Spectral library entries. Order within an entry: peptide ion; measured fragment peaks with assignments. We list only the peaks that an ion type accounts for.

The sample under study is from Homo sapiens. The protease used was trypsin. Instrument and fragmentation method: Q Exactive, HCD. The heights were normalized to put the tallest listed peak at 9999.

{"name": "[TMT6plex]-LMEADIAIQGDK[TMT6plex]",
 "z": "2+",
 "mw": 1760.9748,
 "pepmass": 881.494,
 "ions": [[230.170, 9999, "tag ion"], [300.155, 174, "int(ADI)"], [315.259, 1655, "a1"], [343.254, 3174, "b1"], [376.276, 6542, "y1"], [446.299, 256, "a2"], [473.295, 236, "y2-H2O"], [474.295, 1559, "b2"], [491.303, 568, "y2"], [548.324, 1982, "y3"], [575.342, 922, "a3"], [603.337, 2546, "b3"], [646.377, 206, "a4"], [659.354, 1097, "y4-NH3"], [674.375, 627, "b4"], [676.383, 2243, "y4"], [789.402, 7114, "b5"], [789.467, 751, "y5"], [860.506, 1471, "y6"], [872.494, 253, "precursor-H2O^2"], [902.486, 2734, "b6"], [973.596, 960, "y7"], [1058.618, 344, "a8"], [1086.610, 1083, "b8"], [1159.651, 833, "y9"], [1214.663, 341, "b9"], [1288.691, 322, "y10"], [1386.704, 633, "b11"], [1419.738, 943, "y11"]]}
Probability: 0.99

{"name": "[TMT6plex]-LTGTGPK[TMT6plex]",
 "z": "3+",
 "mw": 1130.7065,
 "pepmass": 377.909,
 "ions": [[230.170, 4914, "tag ion"], [237.168, 2106, "y2^2"], [257.165, 345, "y3-NH3^2"], [265.679, 393, "y3^2"], [316.206, 207, "y4^2"], [359.249, 174, "y1-NH3"], [376.276, 7031, "y1"], [416.307, 1301, "a2"], [426.291, 518, "b2-H2O"], [444.302, 5312, "b2"], [473.329, 9999, "y2"], [501.325, 178, "b3"], [513.324, 4416, "y3-NH3"], [530.351, 1601, "y3"], [584.361, 1178, "b4-H2O"], [631.398, 417, "y4"], [659.392, 237, "b5"]]}
Probability: 0.85
Runners-up: [TMT6plex]-TLGTGPK[TMT6plex] 0.10